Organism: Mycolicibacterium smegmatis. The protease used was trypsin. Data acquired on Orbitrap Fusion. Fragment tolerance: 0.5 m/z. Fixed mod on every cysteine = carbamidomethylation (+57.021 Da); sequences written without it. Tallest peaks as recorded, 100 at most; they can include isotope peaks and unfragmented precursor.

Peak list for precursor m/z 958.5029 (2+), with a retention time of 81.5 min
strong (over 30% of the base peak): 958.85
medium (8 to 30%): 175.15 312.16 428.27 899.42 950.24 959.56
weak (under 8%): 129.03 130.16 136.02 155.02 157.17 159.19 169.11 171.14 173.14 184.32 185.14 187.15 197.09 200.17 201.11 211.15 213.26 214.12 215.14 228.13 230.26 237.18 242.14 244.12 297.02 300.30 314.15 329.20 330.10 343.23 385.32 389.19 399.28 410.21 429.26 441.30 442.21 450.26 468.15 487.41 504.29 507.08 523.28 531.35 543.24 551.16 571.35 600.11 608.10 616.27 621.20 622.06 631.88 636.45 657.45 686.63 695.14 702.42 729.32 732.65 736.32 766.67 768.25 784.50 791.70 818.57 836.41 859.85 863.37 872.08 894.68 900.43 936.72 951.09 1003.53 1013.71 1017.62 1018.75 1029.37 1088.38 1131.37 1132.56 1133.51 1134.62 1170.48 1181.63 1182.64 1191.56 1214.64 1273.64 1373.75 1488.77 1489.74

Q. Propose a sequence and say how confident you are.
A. {"RTNNNLADLIFTDVPGR": "99%"}

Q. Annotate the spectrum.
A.
y1	175.15
y3	329.20
y4	428.27
y5	543.24
y9	1017.62
y10	1132.56
b7	784.50
b8	899.42
b8++	450.26
b12	1373.75
b13	1488.77
y1-H2O	157.17
y2-H2O	214.12
y3-NH3	312.16
y4-H2O	410.21
b4-H2O	468.15
a1	129.03
a2	230.26
y4 M+1	429.26
b8 M+1	900.43
y9 M+1	1018.75
y10 M+1	1133.51

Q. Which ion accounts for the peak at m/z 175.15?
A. m/z 175.15 is y1: the last residue (R), charge 1+.